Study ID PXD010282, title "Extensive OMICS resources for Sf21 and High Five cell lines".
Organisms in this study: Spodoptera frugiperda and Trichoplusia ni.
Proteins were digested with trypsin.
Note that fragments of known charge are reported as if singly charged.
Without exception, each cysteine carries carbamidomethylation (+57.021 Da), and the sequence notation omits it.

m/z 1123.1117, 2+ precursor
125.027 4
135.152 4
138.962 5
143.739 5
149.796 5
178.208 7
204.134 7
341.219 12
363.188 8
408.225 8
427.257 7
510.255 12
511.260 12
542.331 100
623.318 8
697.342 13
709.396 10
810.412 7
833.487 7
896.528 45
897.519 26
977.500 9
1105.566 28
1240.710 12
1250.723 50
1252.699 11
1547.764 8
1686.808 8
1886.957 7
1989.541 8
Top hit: ALGSPASGPGSLPGSLPGSLPGAIGK (toss-up, 60%)
Measured neutral mass: 2244.209 Da
Peak labels: 204.134 -> y2+, 542.331 -> y6+, 896.528 -> y10+, 1250.723 -> y14+, 408.225 -> b5-H2O+, 623.318 -> b8-H2O+, 977.500 -> b12-H2O+